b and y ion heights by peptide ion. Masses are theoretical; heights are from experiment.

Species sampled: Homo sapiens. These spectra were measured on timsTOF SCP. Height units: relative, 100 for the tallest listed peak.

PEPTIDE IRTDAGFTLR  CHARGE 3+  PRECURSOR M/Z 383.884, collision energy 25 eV
243.6372	33	b4^2
288.2030	87	y2
371.2401	55	b3
389.2507	61	y3
486.2671	49	b4
536.3191	88	y4
557.3042	73	b5
593.3406	50	y5
614.3256	100	b6
761.3940	28	b7

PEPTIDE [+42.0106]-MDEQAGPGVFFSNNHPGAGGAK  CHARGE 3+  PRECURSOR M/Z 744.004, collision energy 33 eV
289.0853	100	b2
546.1865	40	b4
557.3042	55	y7
617.2236	38	b5
807.3946	94	y17^2

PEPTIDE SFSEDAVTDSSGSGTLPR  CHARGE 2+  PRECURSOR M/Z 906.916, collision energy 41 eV
272.1717	100	y2
322.1397	42	b3
451.1823	45	b4
543.3250	72	y5
566.2093	54	b5
630.3569	54	y6
637.2464	60	b6
687.3784	42	y7
736.3148	43	b7
774.4105	56	y8
837.3625	32	b8
861.4424	41	y9
952.3894	7	b9
976.4694	69	y10
1039.4215	35	b10
1077.5171	65	y11
1176.5854	36	y12
1247.6227	38	y13
1362.6495	32	y14